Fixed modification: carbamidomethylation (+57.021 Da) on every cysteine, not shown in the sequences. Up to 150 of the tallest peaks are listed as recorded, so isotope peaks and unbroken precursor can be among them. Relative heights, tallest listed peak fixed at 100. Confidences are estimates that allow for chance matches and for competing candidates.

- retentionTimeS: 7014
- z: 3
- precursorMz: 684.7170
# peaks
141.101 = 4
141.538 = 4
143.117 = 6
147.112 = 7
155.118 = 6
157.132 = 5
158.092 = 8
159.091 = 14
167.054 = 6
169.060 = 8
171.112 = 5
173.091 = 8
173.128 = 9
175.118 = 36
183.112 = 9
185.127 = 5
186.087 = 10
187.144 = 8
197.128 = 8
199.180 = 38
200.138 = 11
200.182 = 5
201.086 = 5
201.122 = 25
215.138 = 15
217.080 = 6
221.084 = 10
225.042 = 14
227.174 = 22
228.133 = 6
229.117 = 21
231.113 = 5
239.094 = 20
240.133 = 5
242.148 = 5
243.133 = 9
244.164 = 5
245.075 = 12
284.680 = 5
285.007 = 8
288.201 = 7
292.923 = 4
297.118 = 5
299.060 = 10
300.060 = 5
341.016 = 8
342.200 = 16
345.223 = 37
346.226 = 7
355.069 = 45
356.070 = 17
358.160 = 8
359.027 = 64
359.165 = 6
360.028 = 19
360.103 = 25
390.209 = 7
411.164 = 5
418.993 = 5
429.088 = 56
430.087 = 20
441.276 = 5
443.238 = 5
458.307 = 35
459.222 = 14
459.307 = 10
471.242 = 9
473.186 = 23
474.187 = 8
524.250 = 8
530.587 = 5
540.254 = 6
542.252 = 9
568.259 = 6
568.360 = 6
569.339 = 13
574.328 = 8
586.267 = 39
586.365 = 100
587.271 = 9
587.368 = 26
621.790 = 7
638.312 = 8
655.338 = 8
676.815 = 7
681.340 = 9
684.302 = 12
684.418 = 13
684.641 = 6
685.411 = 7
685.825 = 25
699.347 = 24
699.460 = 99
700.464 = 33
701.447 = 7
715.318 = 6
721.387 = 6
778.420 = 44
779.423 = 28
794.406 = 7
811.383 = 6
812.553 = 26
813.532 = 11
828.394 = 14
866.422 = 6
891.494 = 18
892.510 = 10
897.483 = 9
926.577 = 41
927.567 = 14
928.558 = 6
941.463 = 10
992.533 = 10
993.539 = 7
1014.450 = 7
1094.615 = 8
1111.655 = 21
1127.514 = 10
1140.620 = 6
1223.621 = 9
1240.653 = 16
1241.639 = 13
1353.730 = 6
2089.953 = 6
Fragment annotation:
| m/z | ion |
|---|---|
| 175.118 | y1 +R |
| 288.201 | y2 +I |
| 345.223 | y3 +G |
| 458.307 | y4 +L |
| 586.365 | y5 +Q |
| 926.577 | y8 +NLI |
| 1111.655 | y10 +GQ |
| 227.174 | b2 +LL |
| 342.200 | b3 +D |
| 471.242 | b4 +E |
| 586.267 | b5 +D |
| 699.347 | b6 +I |
| 158.092 | y1-NH3 |
| 441.276 | y4-NH3 |
| 569.339 | y5-NH3 |
| 1094.615 | y10-NH3 |
| 568.259 | b5-H2O |
| 681.340 | b6-H2O |
| 199.180 | a2 |
| 358.160 | int(LDE) |
| 360.103 | int(DED) |
| 473.186 | int(LDED) |
| 200.182 | a2 13C |
| 346.226 | y3 13C |
| 459.307 | y4 13C |
| 474.187 | int(LDED) 13C |
| 587.271 | b5 13C |
| 587.368 | y5 13C |
Possible identities:
* LLDEDIIEGQNLIQLGIR, probability 0.99
Modifications: none; Cleavages seen: 12 of 17; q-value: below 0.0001; From protein: Formimidoylglutamase (BATR1942_17730, A0ABM5M2T2); Observed mass: 2051.129 Da
Probably mixed in: DIFTIGFAIQSR, 2+, precursor 684.37. Ions: b2 229.117, y3 390.209, y5 574.328, y7 778.420, b7 794.406

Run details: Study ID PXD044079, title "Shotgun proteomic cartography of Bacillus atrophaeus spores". The sample was taken from Bacillus atrophaeus ATCC 9372. Conditions of this sample: strain: ATCC 9372; material: spores; extract: SDS-PAGE single band, trypsin digest. Digested with trypsin. MS/MS acquired on Q Exactive HF.